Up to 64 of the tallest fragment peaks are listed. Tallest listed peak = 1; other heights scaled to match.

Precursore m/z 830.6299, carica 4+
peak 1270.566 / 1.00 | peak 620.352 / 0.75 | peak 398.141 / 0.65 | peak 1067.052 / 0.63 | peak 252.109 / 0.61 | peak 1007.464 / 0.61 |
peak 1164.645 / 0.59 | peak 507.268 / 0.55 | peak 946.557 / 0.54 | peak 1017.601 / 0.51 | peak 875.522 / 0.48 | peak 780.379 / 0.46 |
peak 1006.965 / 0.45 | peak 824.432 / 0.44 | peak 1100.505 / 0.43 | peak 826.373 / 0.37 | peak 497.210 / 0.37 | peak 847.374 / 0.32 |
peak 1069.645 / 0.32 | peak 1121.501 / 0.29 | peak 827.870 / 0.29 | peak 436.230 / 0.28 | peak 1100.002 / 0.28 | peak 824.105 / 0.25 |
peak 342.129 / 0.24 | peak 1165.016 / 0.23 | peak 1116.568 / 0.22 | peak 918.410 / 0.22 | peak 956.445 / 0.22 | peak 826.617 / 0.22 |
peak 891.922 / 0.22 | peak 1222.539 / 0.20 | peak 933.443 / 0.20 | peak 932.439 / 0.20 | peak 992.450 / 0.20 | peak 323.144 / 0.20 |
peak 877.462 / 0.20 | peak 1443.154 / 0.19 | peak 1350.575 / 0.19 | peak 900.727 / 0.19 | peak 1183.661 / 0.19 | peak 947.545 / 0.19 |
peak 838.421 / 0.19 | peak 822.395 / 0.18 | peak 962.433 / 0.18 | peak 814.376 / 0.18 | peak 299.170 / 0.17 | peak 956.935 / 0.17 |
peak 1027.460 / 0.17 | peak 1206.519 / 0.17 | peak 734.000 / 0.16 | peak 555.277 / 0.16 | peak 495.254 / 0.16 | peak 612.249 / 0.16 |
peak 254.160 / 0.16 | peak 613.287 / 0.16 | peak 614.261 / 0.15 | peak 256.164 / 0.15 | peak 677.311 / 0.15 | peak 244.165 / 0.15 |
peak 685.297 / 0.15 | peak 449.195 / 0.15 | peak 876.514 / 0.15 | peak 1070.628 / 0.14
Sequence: HNALALC[+57.0215]PDEWTEKWDEDRDEGTYAGIK (0.99)
Elemental formula: C144H211N39O50S; Theoretical neutral mass: 3318.4888 Da; Explained intensity: 49%; Bonds covered: 15 of 27; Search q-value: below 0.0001; Source protein: Cytochrome c oxidase subunit 6b (COX6b, D8LG10); Protein's organism: Ectocarpus siliculosus; Order not fixed by the main ion series: H1-N2, P8-D9, W15-D16, E17-D18, R19-D20, E21-K28
Peak labels:
peak 1270.566 / 1.00 (y21²⁺) | peak 620.352 / 0.75 (b6) | peak 398.141 / 0.65 (unknown) | peak 1067.052 / 0.63 (unknown) | peak 252.109 / 0.61 (b2) | peak 1007.464 / 0.61 (y17²⁺ M+1) |
peak 1164.645 / 0.59 (unknown) | peak 507.268 / 0.55 (b5) | peak 946.557 / 0.54 (unknown) | peak 1017.601 / 0.51 (unknown) | peak 875.522 / 0.48 (unknown) | peak 780.379 / 0.46 (b7) |
peak 1006.965 / 0.45 (y17²⁺) | peak 824.432 / 0.44 (unknown) | peak 1100.505 / 0.43 (y18²⁺ M+1) | peak 826.373 / 0.37 (parent-NH3⁴⁺) | peak 497.210 / 0.37 (unknown) | peak 847.374 / 0.32 (y21³⁺) |
peak 1069.645 / 0.32 (unknown) | peak 1121.501 / 0.29 (b10) | peak 827.870 / 0.29 (y14²⁺) | peak 436.230 / 0.28 (b4) | peak 1100.002 / 0.28 (y18²⁺) | peak 824.105 / 0.25 (unknown) |
peak 342.129 / 0.24 (internal PDE) | peak 1165.016 / 0.23 (unknown) | peak 1116.568 / 0.22 (unknown) | peak 918.410 / 0.22 (unknown) | peak 956.445 / 0.22 (y16²⁺) | peak 826.617 / 0.22 (parent-NH3⁴⁺ M+1) |
peak 891.922 / 0.22 (y15²⁺) | peak 1222.539 / 0.20 (unknown) | peak 933.443 / 0.20 (unknown) | peak 932.439 / 0.20 (unknown) | peak 992.450 / 0.20 (b9) | peak 323.144 / 0.20 (b3) |
peak 877.462 / 0.20 (unknown) | peak 1443.154 / 0.19 (unknown) | peak 1350.575 / 0.19 (y22²⁺) | peak 900.727 / 0.19 (y22³⁺) | peak 1183.661 / 0.19 (unknown) | peak 947.545 / 0.19 (unknown) |
peak 838.421 / 0.19 (y8) | peak 822.395 / 0.18 (unknown) | peak 962.433 / 0.18 (unknown) | peak 814.376 / 0.18 (unknown) | peak 299.170 / 0.17 (internal NAL) | peak 956.935 / 0.17 (unknown) |
peak 1027.460 / 0.17 (unknown) | peak 1206.519 / 0.17 (unknown) | peak 734.000 / 0.16 (unknown) | peak 555.277 / 0.16 (y10²⁺) | peak 495.254 / 0.16 (unknown) | peak 612.249 / 0.16 (unknown) |
peak 254.160 / 0.16 (unknown) | peak 613.287 / 0.16 (unknown) | peak 614.261 / 0.15 (unknown) | peak 256.164 / 0.15 (internal ALA) | peak 677.311 / 0.15 (y12²⁺) | peak 244.165 / 0.15 (unknown) |
peak 685.297 / 0.15 (unknown) | peak 449.195 / 0.15 (unknown) | peak 876.514 / 0.15 (unknown) | peak 1070.628 / 0.14 (unknown)

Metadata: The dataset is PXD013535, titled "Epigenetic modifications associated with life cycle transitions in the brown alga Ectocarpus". The sample was prepared from Ectocarpus siliculosus. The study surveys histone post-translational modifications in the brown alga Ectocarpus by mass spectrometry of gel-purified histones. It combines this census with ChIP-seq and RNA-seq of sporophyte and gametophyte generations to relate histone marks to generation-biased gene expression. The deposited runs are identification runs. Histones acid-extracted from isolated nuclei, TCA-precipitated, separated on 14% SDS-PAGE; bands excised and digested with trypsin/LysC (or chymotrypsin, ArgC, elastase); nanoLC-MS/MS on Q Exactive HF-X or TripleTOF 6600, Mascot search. Recorded for this sample: strain: Ec32; material: histones from isolated nuclei; extract: acid-extracted histones, SDS-PAGE gel band, protease digest. The peptides come from proteins digested with trypsin. For these measurements the instrument was Q Exactive HF-X and fragmentation was done by HCD.